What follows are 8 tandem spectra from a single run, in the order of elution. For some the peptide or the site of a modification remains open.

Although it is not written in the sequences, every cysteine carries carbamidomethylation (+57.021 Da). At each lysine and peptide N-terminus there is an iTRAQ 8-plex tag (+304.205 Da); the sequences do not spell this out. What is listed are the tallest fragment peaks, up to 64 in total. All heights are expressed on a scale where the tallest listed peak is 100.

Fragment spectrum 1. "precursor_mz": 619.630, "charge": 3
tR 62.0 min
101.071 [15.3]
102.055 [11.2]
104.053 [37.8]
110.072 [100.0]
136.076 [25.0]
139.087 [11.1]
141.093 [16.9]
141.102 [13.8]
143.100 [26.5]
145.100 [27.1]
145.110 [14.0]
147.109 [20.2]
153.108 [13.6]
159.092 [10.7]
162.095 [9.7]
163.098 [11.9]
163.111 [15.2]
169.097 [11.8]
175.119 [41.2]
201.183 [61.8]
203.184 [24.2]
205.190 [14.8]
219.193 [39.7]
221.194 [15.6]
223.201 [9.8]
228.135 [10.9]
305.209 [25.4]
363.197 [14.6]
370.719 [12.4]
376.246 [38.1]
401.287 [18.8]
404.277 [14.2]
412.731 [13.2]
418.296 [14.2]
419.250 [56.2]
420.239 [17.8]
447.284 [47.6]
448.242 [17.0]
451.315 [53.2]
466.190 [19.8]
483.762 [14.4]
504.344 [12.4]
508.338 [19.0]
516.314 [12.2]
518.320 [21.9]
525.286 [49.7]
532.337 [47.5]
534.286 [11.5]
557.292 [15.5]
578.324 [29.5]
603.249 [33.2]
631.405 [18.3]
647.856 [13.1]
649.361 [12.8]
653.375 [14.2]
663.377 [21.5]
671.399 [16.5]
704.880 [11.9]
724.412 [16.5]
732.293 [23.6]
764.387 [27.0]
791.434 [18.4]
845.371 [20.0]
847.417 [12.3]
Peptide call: AAMADTFLEHMCR
Posterior probability: 99%
Modified residues: only the fixed ones
Elemental formula: C71[13C]7H125N22[15N]O23S3
Calculated monoisotopic mass: 1855.8686 Da
Cleavages seen: 10 of 12
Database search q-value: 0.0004
Source protein: Pyruvate kinase PKM (PKM, P14618)
Protein positions: 20-32
Observed mass: 1855.868 Da
Identified fragments:
Imm-H: 110.072
b2: 447.284
y1: 175.119
b1: 376.246
Imm-M: 104.053
y4: 603.249
b3: 578.324
b5: 764.387
whole tag: 305.209
y5: 732.293
y6: 845.371
y3: 466.190
b4: 649.361
b6-H2O: 847.417
Imm-E: 102.055

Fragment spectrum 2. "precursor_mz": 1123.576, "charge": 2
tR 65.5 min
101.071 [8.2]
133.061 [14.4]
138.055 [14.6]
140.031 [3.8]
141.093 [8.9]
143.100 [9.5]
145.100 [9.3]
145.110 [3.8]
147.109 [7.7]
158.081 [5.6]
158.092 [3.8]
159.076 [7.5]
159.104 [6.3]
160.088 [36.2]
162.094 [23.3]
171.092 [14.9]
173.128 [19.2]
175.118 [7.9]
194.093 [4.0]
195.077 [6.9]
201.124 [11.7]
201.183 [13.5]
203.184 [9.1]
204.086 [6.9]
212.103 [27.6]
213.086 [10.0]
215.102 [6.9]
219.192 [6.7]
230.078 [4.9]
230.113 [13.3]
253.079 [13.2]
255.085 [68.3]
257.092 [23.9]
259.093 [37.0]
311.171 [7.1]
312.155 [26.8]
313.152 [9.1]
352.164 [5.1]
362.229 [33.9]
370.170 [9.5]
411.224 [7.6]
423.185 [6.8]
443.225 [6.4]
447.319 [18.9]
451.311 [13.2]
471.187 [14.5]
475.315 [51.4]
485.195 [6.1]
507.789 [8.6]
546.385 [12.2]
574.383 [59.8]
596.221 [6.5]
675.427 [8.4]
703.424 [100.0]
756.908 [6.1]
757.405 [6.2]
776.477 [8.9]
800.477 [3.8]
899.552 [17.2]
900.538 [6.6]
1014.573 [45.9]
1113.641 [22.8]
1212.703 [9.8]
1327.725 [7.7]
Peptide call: GLVEPVDVVDNADGTQTVN
Posterior probability: 99%
Modified residues: only the fixed ones
Elemental formula: C88[13C]7H156N25[15N]O36
Calculated monoisotopic mass: 2245.1381 Da
Cleavages seen: 11 of 18
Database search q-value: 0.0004
Source protein: Filamin-A (FLNA, P21333)
Protein positions: 1492-1510
Observed mass: 2245.137 Da
Identified fragments:
b4: 703.424
b3: 574.383
b2: 475.315
b7: 1014.573
b1: 362.229
int(TQ-H2O): 212.103
int(PVD): 312.155
b8: 1113.641
a2: 447.319
b6: 899.552
y1: 133.061
int(TQ): 230.113
a3: 546.385
b9: 1212.703
a4: 675.427
Imm-Q: 101.071
b10: 1327.725
int(PVDV): 411.224
int(GT): 159.076
y2-NH3: 215.102
y4-H2O: 443.225
int(DN): 230.078
b5: 800.477

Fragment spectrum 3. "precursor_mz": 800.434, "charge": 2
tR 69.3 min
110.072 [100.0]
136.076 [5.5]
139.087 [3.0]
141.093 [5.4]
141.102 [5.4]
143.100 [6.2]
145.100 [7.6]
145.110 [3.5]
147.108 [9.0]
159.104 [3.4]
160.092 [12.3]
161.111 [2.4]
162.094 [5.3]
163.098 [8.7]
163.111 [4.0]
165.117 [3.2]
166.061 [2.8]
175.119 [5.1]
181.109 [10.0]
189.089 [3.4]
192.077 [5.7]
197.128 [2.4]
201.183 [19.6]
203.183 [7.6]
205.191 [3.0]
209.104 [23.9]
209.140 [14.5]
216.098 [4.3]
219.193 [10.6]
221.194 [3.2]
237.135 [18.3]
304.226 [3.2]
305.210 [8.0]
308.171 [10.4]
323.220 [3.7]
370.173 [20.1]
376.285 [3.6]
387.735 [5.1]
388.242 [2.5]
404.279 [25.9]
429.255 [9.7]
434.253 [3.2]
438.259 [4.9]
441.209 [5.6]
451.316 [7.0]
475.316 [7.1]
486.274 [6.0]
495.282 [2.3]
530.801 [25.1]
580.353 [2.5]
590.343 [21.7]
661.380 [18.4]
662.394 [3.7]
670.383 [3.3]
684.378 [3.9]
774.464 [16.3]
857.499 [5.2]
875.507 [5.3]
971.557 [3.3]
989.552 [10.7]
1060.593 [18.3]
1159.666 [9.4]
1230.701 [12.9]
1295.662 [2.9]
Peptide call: VADALTNAVAHVD
Posterior probability: 99%
Modified residues: only the fixed ones
Elemental formula: C62[13C]7H114N19[15N]O23
Calculated monoisotopic mass: 1598.8571 Da
Cleavages seen: 11 of 12
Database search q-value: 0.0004
Source protein: Hemoglobin subunit alpha (HBA1, P69905)
Protein positions: 63-75
Observed mass: 1598.853 Da
Identified fragments:
Imm-H: 110.072
b1: 404.279
int(AH): 209.104
b3: 590.343
y3: 370.173
b4: 661.380
int(HV): 237.135
b8: 1060.593
b5: 774.464
int(HV-CO): 209.140
b10: 1230.701
b7: 989.552
int(VAH): 308.171
int(AH-CO): 181.109
b9: 1159.666
whole tag: 305.210
b2: 475.316
y4: 441.209
b6: 875.507
b6-H2O: 857.499
int(TN): 216.098
b11++: 684.378
a1: 376.285

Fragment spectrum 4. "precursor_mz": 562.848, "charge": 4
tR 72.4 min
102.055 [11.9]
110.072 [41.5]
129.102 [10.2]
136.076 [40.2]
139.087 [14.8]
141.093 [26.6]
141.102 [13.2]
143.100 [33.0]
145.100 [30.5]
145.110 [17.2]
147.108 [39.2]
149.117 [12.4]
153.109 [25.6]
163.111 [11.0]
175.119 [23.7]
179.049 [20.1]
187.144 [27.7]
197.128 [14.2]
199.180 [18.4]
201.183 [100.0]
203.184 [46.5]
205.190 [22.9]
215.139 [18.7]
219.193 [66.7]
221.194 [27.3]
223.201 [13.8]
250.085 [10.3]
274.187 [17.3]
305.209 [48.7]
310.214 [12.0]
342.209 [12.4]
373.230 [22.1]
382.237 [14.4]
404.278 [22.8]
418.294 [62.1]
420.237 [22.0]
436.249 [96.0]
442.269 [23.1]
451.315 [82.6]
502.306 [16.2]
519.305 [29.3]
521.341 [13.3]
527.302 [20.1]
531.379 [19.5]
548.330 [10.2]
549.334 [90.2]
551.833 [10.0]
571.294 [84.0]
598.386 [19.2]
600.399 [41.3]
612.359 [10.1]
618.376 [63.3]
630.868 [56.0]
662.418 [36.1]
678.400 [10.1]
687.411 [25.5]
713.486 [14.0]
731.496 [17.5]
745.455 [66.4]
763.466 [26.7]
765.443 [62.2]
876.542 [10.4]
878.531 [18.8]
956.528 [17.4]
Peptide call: LLSLLEKDEFK isolated at M+1
Posterior probability: 80%
Observed mass: 2247.363 Da (M+1 peak)
Identified fragments:
y1: 451.315
b1: 418.294
whole tag: 305.209
b3-H2O: 600.399
b2: 531.379
y2: 598.386
b4: 731.496
b4-H2O: 713.486
Imm-E: 102.055

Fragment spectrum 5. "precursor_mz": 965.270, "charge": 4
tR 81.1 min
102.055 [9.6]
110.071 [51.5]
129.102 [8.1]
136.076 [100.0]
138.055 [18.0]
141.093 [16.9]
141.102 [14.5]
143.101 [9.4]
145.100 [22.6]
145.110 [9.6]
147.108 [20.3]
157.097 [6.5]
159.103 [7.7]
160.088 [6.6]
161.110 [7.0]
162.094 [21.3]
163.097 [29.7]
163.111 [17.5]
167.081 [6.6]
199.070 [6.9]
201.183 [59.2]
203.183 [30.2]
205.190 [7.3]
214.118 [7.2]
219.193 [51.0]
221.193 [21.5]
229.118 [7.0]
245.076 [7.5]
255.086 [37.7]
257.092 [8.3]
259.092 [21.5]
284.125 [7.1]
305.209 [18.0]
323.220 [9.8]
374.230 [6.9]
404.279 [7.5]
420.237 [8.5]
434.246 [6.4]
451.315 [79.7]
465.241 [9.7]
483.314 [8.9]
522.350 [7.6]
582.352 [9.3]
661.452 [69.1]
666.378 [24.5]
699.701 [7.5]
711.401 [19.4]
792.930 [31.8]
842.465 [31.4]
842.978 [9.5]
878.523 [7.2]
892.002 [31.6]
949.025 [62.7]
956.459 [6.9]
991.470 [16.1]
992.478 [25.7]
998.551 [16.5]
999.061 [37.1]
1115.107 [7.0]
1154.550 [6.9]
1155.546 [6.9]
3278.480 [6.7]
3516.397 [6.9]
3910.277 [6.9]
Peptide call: DLKPETEYVVNVYSVVEDEYSEPLK isolated at M+1
Posterior probability: 90%
Modified residues: only the fixed ones
Elemental formula: C154[13C]21H274N37[15N]3O56
Calculated monoisotopic mass: 3856.0438 Da
Cleavages seen: 10 of 24
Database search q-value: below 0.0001
Source protein: Collagen alpha-1(XII) chain (COL12A1, Q99715)
Protein positions: 1443-1467
Observed mass: 3857.051 Da (M+1 peak)
Identified fragments:
Imm-Y: 136.076
y1: 451.315
y3: 661.452
b11++: 949.025
b12++ isotope: 999.061
b8++: 792.930
b10++: 892.002
b9++: 842.465
b7++: 711.401
whole tag: 305.209
b12++: 998.551
Imm-E: 102.055
b3++: 483.314
b1: 420.237
b14-NH3++: 1115.107

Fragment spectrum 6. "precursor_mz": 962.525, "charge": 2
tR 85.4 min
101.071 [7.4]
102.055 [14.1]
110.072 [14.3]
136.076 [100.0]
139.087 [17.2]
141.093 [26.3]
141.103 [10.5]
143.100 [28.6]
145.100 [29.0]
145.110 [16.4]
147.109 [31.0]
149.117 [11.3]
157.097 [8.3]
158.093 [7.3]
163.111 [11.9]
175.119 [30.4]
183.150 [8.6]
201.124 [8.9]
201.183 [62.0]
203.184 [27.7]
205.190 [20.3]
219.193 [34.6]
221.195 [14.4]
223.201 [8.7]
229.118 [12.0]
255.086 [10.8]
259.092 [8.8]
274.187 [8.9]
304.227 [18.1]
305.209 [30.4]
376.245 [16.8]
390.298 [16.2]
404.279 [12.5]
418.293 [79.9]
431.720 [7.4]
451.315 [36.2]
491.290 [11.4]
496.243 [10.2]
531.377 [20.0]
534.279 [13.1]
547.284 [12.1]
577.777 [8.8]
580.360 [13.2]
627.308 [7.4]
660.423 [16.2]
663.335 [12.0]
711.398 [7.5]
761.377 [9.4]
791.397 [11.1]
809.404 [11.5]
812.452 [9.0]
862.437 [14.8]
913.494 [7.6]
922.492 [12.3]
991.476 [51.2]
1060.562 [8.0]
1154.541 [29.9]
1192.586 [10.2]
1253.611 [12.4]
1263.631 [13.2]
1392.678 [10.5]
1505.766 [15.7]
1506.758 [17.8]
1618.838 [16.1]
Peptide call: LLEAGNFICQALNR isolated at M+1
Posterior probability: 85%
Modified residues: only the fixed ones
Elemental formula: C77[13C]7H139N24[15N]O24S
Calculated monoisotopic mass: 1922.0351 Da
Cleavages seen: 6 of 13
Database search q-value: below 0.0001
Source protein: Hydroxymethylglutaryl-CoA lyase, mitochondrial (HMGCL, P35914)
Protein positions: 299-312
Observed mass: 1923.035 Da (M+1 peak)
Identified fragments:
b1: 418.293
y1: 175.119
b2: 531.377
y13 isotope: 1506.758
b3: 660.423
a1: 390.298
y13: 1505.766
Imm-E: 102.055
y11: 1263.631
y12: 1392.678
y10: 1192.586
y6: 761.377
Imm-Q: 101.071
y1-NH3: 158.093

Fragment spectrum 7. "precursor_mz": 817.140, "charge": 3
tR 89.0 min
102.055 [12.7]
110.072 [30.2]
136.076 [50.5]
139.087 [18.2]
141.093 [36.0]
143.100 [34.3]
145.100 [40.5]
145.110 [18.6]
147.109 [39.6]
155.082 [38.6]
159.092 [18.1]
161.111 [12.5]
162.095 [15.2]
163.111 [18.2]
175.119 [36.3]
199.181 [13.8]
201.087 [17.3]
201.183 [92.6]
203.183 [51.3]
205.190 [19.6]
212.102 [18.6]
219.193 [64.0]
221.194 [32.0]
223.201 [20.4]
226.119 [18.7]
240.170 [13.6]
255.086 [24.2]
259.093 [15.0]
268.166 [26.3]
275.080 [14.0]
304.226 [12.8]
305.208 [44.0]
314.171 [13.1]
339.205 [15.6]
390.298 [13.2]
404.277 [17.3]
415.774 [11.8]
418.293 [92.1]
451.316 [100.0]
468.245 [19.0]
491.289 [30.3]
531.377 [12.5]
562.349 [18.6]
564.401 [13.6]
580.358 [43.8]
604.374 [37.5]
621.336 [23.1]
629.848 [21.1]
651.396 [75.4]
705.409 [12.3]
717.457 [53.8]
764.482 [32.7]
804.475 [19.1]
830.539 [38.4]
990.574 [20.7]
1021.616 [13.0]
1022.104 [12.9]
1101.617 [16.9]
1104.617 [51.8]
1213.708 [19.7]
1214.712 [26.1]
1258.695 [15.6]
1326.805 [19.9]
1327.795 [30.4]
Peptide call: WLLLCNPGLAELIAEK isolated at M+1
Posterior probability: 99%
Modified residues: only the fixed ones
Elemental formula: C99[13C]14H186N26[15N]2O29S
Calculated monoisotopic mass: 2447.4072 Da
Cleavages seen: 11 of 15
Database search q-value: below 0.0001
Source protein: Glycogen phosphorylase, liver form (PYGL, P06737)
Protein positions: 492-507
Observed mass: 2448.398 Da (M+1 peak)
Identified fragments:
y1: 451.316
y3: 651.396
b3: 717.457
b6: 1104.617
y2: 580.358
b4: 830.539
b2: 604.374
y4: 764.482
b1: 491.289
int(PGL): 268.166
b5: 990.574
y10-H2O: 1326.805
int(PGLAE): 468.245
y2-H2O: 562.349
Imm-W: 159.092
b8: 1258.695
int(LAE): 314.171
Imm-E: 102.055

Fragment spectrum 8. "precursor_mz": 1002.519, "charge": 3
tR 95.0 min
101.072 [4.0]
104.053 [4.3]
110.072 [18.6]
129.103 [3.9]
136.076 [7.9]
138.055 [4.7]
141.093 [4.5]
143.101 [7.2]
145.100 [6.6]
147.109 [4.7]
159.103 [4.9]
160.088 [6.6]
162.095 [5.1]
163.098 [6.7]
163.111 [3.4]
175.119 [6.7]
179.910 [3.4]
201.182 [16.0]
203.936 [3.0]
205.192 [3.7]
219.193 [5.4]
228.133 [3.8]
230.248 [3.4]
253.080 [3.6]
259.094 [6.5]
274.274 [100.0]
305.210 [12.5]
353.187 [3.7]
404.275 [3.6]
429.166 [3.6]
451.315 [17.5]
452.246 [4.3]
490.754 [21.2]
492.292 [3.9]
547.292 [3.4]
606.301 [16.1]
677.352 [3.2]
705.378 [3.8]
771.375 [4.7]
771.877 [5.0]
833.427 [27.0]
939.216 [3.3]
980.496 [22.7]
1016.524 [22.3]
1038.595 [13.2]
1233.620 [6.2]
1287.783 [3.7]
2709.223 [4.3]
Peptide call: DADVQFLASVLPPDTDPAFFEHLR isolated at M+1
Posterior probability: 90%
Modified residues: only the fixed ones
Elemental formula: C131[13C]7H206N33[15N]O41
Calculated monoisotopic mass: 3003.5285 Da
Cleavages seen: 7 of 23
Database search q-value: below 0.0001
Source protein: Nicotinate phosphoribosyltransferase (NAPRT, Q6XQN6)
Protein positions: 74-97
Observed mass: 3004.535 Da (M+1 peak)
Identified fragments:
b5: 833.427
b6: 980.496
y8: 1016.524
Imm-H: 110.072
b3: 606.301
whole tag: 305.210
y1: 175.119
b9-H2O: 1233.620
y13++ isotope: 771.877
y13++: 771.375
Imm-Q: 101.072
b4: 705.378

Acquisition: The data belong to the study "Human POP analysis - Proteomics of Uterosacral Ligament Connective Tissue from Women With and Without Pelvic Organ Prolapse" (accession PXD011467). The sample was taken from Homo sapiens. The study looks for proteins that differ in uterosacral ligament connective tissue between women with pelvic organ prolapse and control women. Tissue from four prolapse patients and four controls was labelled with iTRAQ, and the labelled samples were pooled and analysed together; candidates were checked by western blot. Recorded for this sample: material: uterosacral ligament connective tissue. Protease for the digest: trypsin. The peptides were measured on Q Exactive.